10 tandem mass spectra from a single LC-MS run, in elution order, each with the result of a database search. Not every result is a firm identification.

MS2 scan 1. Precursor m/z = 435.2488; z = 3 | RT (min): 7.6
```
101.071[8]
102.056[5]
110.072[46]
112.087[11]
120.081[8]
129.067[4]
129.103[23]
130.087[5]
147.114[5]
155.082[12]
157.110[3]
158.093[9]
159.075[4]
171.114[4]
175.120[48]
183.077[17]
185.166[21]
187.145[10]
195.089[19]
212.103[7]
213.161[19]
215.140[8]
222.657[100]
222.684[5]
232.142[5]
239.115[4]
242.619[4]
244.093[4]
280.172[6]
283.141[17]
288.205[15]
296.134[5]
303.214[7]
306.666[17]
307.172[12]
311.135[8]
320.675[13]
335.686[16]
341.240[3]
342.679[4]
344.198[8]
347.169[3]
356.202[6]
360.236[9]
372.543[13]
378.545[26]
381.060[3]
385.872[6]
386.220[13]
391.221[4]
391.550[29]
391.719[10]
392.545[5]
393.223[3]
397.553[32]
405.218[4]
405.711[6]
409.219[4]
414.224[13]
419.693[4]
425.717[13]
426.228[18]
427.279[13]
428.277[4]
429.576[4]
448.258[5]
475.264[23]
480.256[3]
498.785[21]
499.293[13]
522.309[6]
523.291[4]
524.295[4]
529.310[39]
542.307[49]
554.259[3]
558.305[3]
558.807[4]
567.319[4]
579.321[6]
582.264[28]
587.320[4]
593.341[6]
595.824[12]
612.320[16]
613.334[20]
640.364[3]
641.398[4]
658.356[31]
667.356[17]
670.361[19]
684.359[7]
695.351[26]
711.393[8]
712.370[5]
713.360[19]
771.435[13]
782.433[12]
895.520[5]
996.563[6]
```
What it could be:
- IGHTLAVHDGRK, 0.50
- IGHTIAVHDGRK, 0.50
Leucine and isoleucine cannot be told apart here.
Fragment matches, taking the likeliest candidate: y1 = 147.114 | y2 = 303.214 | y3 = 360.236 | y4 = 475.264 | y5 = 612.320 | y5²⁺ = 306.666 | y6 = 711.393 | y6²⁺ = 356.202 | y7 = 782.433 | y7²⁺ = 391.719 | y8 = 895.520 | y8²⁺ = 448.258 | y9 = 996.563 | y9²⁺ = 498.785 | y10²⁺ = 567.319 | y10³⁺ = 378.545 | y11²⁺ = 595.824 | y11³⁺ = 397.553 | b2 = 171.114 | b4 = 409.219 | b5 = 522.309 | b6 = 593.341 | b11²⁺ = 579.321 | y1-H2O = 129.103 | y1-NH3 = 130.087 | y10-H2O²⁺ = 558.305 | y10-NH3²⁺ = 558.807 | y11-NH3²⁺ = 587.320 | a3 = 280.172 | p-NH3³⁺ = 429.576 | int(GHT) = 296.134 | imm H = 110.072 | imm R-NH3 = 112.087

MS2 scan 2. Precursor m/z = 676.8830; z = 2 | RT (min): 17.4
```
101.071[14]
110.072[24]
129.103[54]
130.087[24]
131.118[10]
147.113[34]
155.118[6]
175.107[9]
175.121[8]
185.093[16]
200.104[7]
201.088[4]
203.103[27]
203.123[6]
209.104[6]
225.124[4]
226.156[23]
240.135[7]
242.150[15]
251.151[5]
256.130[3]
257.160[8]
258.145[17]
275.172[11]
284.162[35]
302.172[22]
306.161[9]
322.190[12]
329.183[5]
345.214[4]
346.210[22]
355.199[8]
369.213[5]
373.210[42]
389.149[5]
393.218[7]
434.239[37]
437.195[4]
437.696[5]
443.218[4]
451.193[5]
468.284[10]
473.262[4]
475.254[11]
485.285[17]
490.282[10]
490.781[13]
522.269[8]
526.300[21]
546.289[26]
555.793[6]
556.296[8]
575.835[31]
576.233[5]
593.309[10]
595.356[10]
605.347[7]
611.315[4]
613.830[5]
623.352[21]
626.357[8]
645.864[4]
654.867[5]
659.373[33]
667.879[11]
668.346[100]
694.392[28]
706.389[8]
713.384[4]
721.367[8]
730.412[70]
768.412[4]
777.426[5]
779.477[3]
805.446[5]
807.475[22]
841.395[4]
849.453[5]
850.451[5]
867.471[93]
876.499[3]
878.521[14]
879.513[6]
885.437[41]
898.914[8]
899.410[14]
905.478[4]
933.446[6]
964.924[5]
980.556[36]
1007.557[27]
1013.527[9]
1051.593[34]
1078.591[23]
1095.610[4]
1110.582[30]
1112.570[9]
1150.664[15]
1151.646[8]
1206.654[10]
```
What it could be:
- TTVALHAIAEAQK, 0.75
- another sequence or form, 0.25
Fragment matches: y1 = 147.113 | y2 = 275.172 | y3 = 346.210 | y4 = 475.254 | y5 = 546.289 | y6 = 659.373 | y7 = 730.412 | y8 = 867.471 | y8²⁺ = 434.239 | y9 = 980.556 | y9²⁺ = 490.781 | y10 = 1051.593 | y10²⁺ = 526.300 | y11 = 1150.664 | y11²⁺ = 575.835 | y12²⁺ = 626.357 | b2 = 203.103 | b3 = 302.172 | b4 = 373.210 | b6 = 623.352 | b7 = 694.392 | b8 = 807.475 | b9 = 878.521 | b10 = 1007.557 | b11 = 1078.591 | b12 = 1206.654 | y1-H2O = 129.103 | y1-NH3 = 130.087 | y2-H2O = 257.160 | y2-NH3 = 258.145 | y3-NH3 = 329.183 | y7-NH3 = 713.384 | y8-H2O = 849.453 | y8-NH3 = 850.451 | b2-H2O = 185.093 | b3-H2O = 284.162 | b4-H2O = 355.199 | b5-H2O = 468.284 | b6-H2O = 605.347 | a2 = 175.107 | a4 = 345.214 | a6 = 595.356 | a8 = 779.477 | p-H2O²⁺ = 667.879 | int(AQ) = 200.104 | int(AE) = 201.088 | int(HA) = 209.104 | int(LH) = 251.151 | int(ALH) = 322.190 | imm Q = 101.071 | imm H = 110.072

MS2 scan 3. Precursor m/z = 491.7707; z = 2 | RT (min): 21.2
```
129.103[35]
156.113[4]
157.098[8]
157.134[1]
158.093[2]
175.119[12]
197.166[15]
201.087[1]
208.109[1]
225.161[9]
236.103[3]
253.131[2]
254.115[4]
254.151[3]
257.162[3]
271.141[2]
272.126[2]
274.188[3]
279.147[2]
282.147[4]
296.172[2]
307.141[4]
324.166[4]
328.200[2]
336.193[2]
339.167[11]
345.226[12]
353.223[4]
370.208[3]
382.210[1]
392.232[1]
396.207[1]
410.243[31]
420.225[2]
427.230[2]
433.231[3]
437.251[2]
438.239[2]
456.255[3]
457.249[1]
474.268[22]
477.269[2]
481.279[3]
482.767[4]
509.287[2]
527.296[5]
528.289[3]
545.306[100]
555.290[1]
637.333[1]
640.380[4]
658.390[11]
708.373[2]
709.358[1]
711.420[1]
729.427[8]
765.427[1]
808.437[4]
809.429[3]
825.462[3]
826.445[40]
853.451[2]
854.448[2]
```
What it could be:
- GVN[Ammonia-loss]ALAEAVR, 0.75
- another sequence or form, 0.25
Fragment matches: y1 = 175.119 | y2 = 274.188 | y3 = 345.226 | y4 = 474.268 | y5 = 545.306 | y6 = 658.390 | y7 = 729.427 | y8 = 826.445 | b2 = 157.098 | b3 = 254.115 | b5 = 438.239 | b8 = 709.358 | y1-NH3 = 158.093 | y2-NH3 = 257.162 | y3-NH3 = 328.200 | y4-H2O = 456.255 | y5-H2O = 527.296 | y6-H2O = 640.380 | y7-H2O = 711.420 | y8-H2O = 808.437 | b3-H2O = 236.103 | b4-H2O = 307.141 | b5-H2O = 420.225 | a2 = 129.103 | a5 = 410.243 | p-H2O²⁺ = 482.767 | int(AE) = 201.087 | int(AEA) = 272.126 | int(N[Ammonia-loss]AL) = 282.147

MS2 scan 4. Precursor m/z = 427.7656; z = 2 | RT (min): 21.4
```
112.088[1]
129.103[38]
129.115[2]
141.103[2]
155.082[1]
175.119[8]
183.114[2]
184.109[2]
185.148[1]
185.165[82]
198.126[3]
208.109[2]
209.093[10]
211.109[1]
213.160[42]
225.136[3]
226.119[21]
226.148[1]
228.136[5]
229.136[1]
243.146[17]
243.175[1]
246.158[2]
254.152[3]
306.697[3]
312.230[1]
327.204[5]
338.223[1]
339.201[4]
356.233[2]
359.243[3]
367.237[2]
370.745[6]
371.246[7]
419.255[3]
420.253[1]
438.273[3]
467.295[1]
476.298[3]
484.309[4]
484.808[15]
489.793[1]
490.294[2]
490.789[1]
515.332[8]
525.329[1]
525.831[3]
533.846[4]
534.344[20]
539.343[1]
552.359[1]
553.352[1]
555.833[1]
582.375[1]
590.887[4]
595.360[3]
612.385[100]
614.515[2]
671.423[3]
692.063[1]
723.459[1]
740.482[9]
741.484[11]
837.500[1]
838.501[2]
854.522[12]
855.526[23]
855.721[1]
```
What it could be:
- NKPGVLAR, 0.99
Fragment matches: y1 = 175.119 | y2 = 246.158 | y3 = 359.243 | y5 = 515.332 | y6 = 612.385 | y6²⁺ = 306.697 | y7 = 740.482 | y7²⁺ = 370.745 | b2 = 243.146 | y6-NH3 = 595.360 | y7-NH3 = 723.459 | b2-H2O = 225.136 | b2-NH3 = 226.119 | p-NH3²⁺ = 419.255 | p = 854.522 | int(PGV) = 254.152 | int(PGVL) = 367.237 | int(PGVLA) = 438.273 | imm R-NH3 = 112.088 | imm R = 129.115

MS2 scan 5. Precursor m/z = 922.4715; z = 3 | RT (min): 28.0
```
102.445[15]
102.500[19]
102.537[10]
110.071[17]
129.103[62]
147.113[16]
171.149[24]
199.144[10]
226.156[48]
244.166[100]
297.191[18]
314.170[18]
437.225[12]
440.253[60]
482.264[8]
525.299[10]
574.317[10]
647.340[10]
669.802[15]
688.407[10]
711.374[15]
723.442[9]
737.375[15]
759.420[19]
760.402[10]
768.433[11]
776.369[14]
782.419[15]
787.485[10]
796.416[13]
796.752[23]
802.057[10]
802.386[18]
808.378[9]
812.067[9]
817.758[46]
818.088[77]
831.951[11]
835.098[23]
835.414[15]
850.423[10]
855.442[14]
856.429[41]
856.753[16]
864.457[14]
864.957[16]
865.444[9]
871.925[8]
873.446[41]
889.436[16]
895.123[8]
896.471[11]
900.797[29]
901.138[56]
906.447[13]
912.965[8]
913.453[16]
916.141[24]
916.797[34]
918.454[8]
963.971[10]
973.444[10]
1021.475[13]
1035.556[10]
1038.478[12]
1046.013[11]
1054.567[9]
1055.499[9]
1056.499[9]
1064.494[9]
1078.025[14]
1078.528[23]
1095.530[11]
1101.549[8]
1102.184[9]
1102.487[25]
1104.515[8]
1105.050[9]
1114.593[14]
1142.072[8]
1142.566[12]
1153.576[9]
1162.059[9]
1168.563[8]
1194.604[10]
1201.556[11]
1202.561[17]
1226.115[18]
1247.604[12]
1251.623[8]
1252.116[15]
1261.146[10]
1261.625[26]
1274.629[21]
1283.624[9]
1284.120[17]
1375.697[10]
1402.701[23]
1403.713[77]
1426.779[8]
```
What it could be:
- VVDPAKIDYLVVNHVEM[Oxidation]DHSGSVPK at M+1, 0.99
Fragment matches: y1 = 147.113 | y2 = 244.166 | y6 = 574.317 | y7 = 711.374 | y9 = 973.444 | y10 = 1102.487 | y11 = 1201.556 | y12²⁺ = 669.802 | y14²⁺ = 776.369 | y17²⁺ = 963.971 | y18²⁺ = 1021.475 | y19²⁺ = 1078.025 | y20²⁺ = 1142.072 | y22²⁺ = 1226.115 | y23²⁺ = 1283.624 | b2 = 199.144 | b3 = 314.170 | b5 = 482.264 | b7 = 723.442 | b10 = 1114.593 | b13 = 1426.779 | b14²⁺ = 782.419 | b15²⁺ = 831.951 | b16²⁺ = 896.471 | b23²⁺ = 1261.146 | y1-H2O = 129.103 | y2-H2O = 226.156 | y10-CH4SO = 1038.478 | y16-H2O²⁺ = 873.446 | y23-CH4SO²⁺ = 1251.623 | y23-H2O²⁺ = 1274.629 | b22-H2O²⁺ = 1202.561 | b23-H2O²⁺ = 1252.116 | a2 = 171.149 | p-CH4SO³⁺ = 900.797 | p-H2O³⁺ = 916.141 | int(PAK) = 297.191 | int(PAKID) = 525.299 | imm H = 110.071 | p-CH4SO³⁺ isotope = 901.138 | y19²⁺ isotope = 1078.528 | y20²⁺ isotope = 1142.566 | y23²⁺ isotope = 1284.120

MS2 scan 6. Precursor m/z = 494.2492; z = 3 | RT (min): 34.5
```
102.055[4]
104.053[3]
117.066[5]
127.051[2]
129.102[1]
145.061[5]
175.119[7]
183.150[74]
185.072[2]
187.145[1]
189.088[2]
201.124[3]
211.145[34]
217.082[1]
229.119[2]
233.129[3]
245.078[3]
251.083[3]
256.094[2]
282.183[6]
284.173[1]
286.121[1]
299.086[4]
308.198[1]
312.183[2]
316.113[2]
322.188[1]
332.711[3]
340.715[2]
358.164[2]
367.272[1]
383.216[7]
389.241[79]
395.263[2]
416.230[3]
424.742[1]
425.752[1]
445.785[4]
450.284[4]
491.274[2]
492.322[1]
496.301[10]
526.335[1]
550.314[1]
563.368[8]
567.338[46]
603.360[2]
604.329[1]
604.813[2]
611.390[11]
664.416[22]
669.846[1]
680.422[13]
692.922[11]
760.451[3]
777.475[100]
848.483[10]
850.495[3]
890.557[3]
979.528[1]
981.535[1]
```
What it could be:
- GSED[Dehydrated]IM[Oxidation]WTIKFR, 0.30
- GSE[Dehydrated]DIM[Oxidation]WTIKFR, 0.05
- another sequence or form, 0.65
These differ only in where the modification sits.
Fragment matches, taking the likeliest candidate: y1 = 175.119 | y2 = 322.188 | y3 = 450.284 | y4 = 563.368 | y5 = 664.416 | y5²⁺ = 332.711 | y6 = 850.495 | y6²⁺ = 425.752 | b2 = 145.061 | y7-H2O = 979.528 | b2-H2O = 127.051 | b3-H2O = 256.094 | a2 = 117.066 | imm E = 102.055 | imm M = 104.053

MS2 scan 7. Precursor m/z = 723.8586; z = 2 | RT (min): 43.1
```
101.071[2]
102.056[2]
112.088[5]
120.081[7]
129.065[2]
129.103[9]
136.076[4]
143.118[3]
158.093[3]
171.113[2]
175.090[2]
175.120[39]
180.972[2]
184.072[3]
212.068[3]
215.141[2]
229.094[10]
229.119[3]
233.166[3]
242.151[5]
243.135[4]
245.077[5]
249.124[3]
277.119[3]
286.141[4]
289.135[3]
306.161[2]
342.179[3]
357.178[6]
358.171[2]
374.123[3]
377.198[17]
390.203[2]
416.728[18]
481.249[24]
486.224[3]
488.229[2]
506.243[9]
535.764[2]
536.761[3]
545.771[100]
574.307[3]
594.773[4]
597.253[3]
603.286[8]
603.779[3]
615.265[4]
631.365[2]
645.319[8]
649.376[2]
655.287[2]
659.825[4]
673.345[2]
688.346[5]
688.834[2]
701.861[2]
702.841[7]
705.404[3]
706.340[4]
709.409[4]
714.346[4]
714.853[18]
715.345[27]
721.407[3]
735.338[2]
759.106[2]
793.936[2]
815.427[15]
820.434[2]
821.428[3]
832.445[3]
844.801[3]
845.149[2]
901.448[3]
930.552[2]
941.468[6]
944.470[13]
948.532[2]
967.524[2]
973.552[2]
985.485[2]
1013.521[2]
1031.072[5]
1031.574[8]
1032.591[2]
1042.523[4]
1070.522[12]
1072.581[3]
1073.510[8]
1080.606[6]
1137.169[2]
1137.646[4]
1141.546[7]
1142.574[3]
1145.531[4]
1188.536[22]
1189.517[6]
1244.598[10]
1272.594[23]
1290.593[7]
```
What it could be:
- AGIDEEVAREAMR, 0.99
Fragment matches: y1 = 175.120 | y2 = 306.161 | y3 = 377.198 | y4 = 506.243 | y7 = 832.445 | y7²⁺ = 416.728 | y8²⁺ = 481.249 | y9²⁺ = 545.771 | y10²⁺ = 603.286 | y11²⁺ = 659.825 | y12²⁺ = 688.346 | b2 = 129.065 | b3 = 242.151 | b4 = 357.178 | b5 = 486.224 | b6 = 615.265 | b9 = 941.468 | b10 = 1070.522 | b10²⁺ = 535.764 | b11 = 1141.546 | b12 = 1272.594 | y1-NH3 = 158.093 | y2-NH3 = 289.135 | y4-H2O = 488.229 | y5-NH3 = 645.319 | y7-NH3 = 815.427 | y8-NH3 = 944.470 | y9-NH3 = 1073.510 | y9-H2O²⁺ = 536.761 | y10-NH3 = 1188.536 | y10-NH3²⁺ = 594.773 | b6-H2O = 597.253 | a2 = 101.071 | a10 = 1042.523 | a12 = 1244.598 | p-H2O²⁺ = 714.853 | p-NH3²⁺ = 715.345 | int(GI-CO) = 143.118 | int(GI) = 171.113 | int(ID) = 229.119 | int(DE) = 245.077 | int(GID) = 286.141 | int(DEE) = 374.123 | imm E = 102.056 | imm R-NH3 = 112.088

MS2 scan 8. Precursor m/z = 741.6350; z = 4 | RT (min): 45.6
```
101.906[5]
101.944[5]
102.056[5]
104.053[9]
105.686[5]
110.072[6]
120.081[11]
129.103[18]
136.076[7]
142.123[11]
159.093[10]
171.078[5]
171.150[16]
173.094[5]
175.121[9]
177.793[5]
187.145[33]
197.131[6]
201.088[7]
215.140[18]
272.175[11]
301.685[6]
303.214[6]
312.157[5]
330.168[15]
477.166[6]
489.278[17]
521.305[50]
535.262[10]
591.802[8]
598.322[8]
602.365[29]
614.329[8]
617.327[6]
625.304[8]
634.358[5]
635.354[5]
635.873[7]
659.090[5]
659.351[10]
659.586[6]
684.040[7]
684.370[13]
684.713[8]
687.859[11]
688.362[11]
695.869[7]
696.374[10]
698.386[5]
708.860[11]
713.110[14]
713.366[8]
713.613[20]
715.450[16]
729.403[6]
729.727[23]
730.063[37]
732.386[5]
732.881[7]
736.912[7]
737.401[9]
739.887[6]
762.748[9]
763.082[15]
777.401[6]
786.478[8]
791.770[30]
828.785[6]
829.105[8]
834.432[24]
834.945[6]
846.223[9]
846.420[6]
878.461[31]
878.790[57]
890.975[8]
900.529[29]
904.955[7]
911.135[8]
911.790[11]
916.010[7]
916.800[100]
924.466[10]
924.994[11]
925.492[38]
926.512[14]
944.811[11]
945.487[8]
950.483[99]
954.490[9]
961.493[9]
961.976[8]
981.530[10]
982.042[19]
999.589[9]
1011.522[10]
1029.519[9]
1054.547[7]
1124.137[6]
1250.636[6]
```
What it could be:
- ITDMESVHRLINYYADQGLMLARPR at M+1, 0.99
Fragment matches: y1 = 175.121 | y2 = 272.175 | y9²⁺ = 521.305 | y11²⁺ = 614.329 | y12²⁺ = 695.869 | y13²⁺ = 777.401 | y14²⁺ = 834.432 | y15²⁺ = 890.975 | y17³⁺ = 684.040 | y18³⁺ = 729.727 | y19³⁺ = 762.748 | y20³⁺ = 791.770 | y22³⁺ = 878.461 | y23³⁺ = 916.800 | y24³⁺ = 950.483 | y24⁴⁺ = 713.110 | b2 = 215.140 | b3 = 330.168 | b9²⁺ = 535.262 | b10²⁺ = 591.802 | b2-H2O = 197.131 | b3-H2O = 312.157 | b12-H2O²⁺ = 696.374 | a2 = 187.145 | int(TDME) = 477.166 | imm E = 102.056 | imm M = 104.053 | imm H = 110.072 | imm Y = 136.076 | y17³⁺ isotope = 684.370 | y24⁴⁺ isotope = 713.366 | y24⁴⁺ 2nd isotope = 713.613 | y18³⁺ isotope = 730.063 | y19³⁺ isotope = 763.082 | y22³⁺ isotope = 878.790

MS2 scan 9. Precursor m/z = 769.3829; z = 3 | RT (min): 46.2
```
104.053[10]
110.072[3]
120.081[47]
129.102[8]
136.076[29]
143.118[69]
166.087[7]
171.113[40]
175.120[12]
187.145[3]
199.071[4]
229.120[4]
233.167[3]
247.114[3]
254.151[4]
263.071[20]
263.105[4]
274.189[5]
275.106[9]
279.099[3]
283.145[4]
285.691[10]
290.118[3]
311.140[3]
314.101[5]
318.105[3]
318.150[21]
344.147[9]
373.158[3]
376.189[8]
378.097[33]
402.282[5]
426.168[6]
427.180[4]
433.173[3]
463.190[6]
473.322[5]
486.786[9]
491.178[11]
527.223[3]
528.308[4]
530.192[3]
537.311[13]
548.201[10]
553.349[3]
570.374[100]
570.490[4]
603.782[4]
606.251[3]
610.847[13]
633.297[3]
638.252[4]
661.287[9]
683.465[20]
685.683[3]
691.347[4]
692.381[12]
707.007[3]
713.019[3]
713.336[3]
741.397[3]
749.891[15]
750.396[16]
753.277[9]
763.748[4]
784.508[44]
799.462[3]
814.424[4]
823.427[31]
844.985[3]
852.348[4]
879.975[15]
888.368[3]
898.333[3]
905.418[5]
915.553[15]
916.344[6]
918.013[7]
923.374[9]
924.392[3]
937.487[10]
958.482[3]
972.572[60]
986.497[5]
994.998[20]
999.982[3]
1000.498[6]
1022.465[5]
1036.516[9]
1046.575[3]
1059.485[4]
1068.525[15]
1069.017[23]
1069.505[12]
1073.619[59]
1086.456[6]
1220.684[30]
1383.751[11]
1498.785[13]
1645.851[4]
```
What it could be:
- AVMDELFDYFTGMTLPAKVR at M+2, 0.90
Fragment matches: y1 = 175.120 | y2 = 274.189 | y3 = 402.282 | y4 = 473.322 | y5 = 570.374 | y5²⁺ = 285.691 | y6 = 683.465 | y7 = 784.508 | y8 = 915.553 | y9 = 972.572 | y9²⁺ = 486.786 | y10 = 1073.619 | y10²⁺ = 537.311 | y11 = 1220.684 | y11²⁺ = 610.847 | y12 = 1383.751 | y12²⁺ = 692.381 | y13 = 1498.785 | y13²⁺ = 749.891 | y14 = 1645.851 | y14²⁺ = 823.427 | y15²⁺ = 879.975 | b2 = 171.113 | y5-NH3 = 553.349 | y10-H2O²⁺ = 528.308 | y14-H2O²⁺ = 814.424 | a2 = 143.118 | int(FD) = 263.105 | int(DY) = 279.099 | int(YF-CO) = 283.145 | int(TGM) = 290.118 | int(YF) = 311.140 | int(LFD) = 376.189 | int(FDY) = 426.168 | imm M = 104.053 | imm F = 120.081 | imm Y = 136.076 | y13²⁺ isotope = 750.396

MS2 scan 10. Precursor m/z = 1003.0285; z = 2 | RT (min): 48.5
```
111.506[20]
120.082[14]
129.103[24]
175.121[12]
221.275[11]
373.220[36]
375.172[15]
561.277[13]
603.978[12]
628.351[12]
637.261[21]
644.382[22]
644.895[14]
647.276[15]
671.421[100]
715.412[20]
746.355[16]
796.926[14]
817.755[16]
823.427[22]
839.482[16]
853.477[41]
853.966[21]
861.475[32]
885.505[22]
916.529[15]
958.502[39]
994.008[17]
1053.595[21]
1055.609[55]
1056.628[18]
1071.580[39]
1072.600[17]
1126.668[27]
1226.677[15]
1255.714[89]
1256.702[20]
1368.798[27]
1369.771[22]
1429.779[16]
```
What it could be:
- EYVNMIEAGIVDPAKVTR, 0.90
Fragment matches: y1 = 175.121 | y6 = 671.421 | y8 = 885.505 | y10 = 1055.609 | y11 = 1126.668 | y12 = 1255.714 | y12²⁺ = 628.351 | y13 = 1368.798 | b5 = 637.261 | p-H2O²⁺ = 994.008

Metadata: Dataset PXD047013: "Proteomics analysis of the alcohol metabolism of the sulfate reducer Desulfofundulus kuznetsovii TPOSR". Sample: Desulfofundulus sp. TPOSR. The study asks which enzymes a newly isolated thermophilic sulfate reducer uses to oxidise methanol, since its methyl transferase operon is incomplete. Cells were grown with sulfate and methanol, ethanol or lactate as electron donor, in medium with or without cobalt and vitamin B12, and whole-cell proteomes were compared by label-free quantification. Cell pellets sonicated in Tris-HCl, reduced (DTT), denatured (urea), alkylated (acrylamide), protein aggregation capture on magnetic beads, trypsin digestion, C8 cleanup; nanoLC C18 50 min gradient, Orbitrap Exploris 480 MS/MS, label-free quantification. Experimental condition: strain: TPOSR (DSM 110707); genome: GCF_011393055.1; material: cells; treatment: lactate (20 mM) as electron donor; time: mid-exponential phase. Peptides were generated by digestion with trypsin. Instrument = Orbitrap Exploris 480; fragmentation = HCD.